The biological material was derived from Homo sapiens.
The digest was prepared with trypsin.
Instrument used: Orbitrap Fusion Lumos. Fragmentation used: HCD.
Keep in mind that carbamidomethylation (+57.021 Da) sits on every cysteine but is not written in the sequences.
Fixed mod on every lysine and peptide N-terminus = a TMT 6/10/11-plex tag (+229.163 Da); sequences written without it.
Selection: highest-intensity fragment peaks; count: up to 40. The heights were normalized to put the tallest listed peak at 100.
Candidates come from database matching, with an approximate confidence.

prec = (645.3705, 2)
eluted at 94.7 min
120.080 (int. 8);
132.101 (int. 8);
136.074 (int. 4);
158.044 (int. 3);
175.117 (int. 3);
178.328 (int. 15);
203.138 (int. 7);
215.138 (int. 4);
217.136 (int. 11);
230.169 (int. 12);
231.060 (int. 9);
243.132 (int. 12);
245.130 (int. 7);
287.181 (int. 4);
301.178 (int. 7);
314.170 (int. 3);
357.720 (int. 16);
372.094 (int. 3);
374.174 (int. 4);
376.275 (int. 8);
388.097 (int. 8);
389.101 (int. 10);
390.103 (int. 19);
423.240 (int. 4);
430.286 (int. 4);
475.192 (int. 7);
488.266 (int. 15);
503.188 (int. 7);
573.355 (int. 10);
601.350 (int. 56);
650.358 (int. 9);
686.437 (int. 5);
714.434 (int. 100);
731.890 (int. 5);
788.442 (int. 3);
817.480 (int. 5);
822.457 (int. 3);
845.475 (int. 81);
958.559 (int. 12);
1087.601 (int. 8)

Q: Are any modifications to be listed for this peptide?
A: No.

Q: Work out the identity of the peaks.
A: {"y1": 132.101, "y2": 203.138, "int LE-CO": 215.138, "int IM-CO": 217.136, "tag ion": 230.169, "int LE": 243.132, "int IM": 245.130, "y3-H2O": 314.170, "int MLE": 374.174, "b3": 488.266, "a4": 573.355, "b4": 601.350, "a5": 686.437, "b5": 714.434, "a6": 817.480, "b6": 845.475, "b7": 958.559, "b8": 1087.601}

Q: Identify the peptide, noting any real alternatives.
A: GNSIIMLEAL
Probability correct: 99%

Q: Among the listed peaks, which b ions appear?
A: b3, b4, b5, b6, b7 and b8.